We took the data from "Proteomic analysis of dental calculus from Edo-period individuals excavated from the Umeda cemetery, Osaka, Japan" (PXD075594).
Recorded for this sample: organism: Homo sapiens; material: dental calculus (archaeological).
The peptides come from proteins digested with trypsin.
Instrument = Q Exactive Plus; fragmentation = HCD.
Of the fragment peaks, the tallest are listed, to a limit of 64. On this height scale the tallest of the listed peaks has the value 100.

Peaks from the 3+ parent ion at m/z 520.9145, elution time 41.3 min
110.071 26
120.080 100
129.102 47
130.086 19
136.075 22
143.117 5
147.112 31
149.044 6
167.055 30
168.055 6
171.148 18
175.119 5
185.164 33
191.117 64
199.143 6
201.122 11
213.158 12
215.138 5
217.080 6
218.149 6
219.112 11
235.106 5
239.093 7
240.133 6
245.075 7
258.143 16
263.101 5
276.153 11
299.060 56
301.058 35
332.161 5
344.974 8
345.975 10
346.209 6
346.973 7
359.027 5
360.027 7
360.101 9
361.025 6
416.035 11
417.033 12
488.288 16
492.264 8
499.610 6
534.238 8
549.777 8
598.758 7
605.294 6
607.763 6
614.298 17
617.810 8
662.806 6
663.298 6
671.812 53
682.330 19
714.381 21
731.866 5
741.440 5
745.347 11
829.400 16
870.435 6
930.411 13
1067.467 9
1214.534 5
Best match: AFDEDITREAHEK, 0.99
Calculated mass: 1559.7216 Da | Explained intensity: 50% | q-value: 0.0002 | Precursor neutral mass: 1559.722 Da
Identified fragments: 147.112 y1 | 276.153 y2 | 870.435 y7 | 492.264 y8++ | 549.777 y9++ | 614.298 y10++ | 671.812 y11++ | 745.347 y12++ | 219.112 b2 | 129.102 y1-H2O | 130.086 y1-NH3 | 258.143 y2-H2O | 605.294 y10-H2O++ | 662.806 y11-H2O++ | 663.298 y11-NH3++ | 191.117 a2 | 215.138 int(IT) | 217.080 int(DE-CO) | 235.106 int(FD-CO) | 245.075 int(DE) | 263.101 int(FD) | 360.101 int(DED) | 110.071 imm(H) | 120.080 imm(F)